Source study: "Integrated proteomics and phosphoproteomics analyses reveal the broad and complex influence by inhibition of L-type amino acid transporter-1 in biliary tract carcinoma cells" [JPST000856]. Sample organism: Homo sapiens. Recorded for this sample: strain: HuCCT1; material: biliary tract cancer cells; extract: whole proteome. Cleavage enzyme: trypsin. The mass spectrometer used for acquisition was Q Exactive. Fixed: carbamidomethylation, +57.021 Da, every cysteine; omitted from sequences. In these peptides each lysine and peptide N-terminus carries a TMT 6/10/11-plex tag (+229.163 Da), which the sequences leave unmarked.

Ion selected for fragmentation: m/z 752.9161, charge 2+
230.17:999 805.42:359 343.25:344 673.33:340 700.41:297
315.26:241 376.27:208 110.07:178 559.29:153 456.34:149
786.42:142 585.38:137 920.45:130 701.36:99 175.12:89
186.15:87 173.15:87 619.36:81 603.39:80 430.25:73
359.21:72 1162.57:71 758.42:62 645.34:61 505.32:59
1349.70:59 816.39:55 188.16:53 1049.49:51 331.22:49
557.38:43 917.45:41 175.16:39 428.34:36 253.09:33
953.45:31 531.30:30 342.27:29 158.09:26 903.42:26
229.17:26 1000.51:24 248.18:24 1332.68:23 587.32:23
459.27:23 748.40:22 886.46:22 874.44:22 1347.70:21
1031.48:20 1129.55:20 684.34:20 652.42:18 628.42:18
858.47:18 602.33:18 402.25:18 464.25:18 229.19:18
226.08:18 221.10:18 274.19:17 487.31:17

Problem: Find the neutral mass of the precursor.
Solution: Using (m/z − 1.00728) × 2, the mass is 1503.818 Da.

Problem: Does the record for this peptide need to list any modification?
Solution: Yes, the peptide is modified: deamidation on N4.

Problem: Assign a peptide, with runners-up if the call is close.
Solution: IIEN(deam)GENEK (99%)

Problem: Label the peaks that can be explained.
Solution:
230.17	intact tag
805.42	y5
343.25	b1
700.41	b4
315.26	a1
376.27	y1
456.34	b2
585.38	b3
920.45	y6
619.36	y3
1162.57	y8
505.32	y2
1049.49	y7
557.38	a3
428.34	a2
903.42	y6-NH3
1000.51	b7
748.40	y4
886.46	b6
1031.48	y7-H2O
1129.55	b8
858.47	a6
602.33	y3-NH3
487.31	y2-H2O

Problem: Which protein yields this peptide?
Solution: Oligoribonuclease, mitochondrial (REXO2, Q9Y3B8), residues 226 to 234.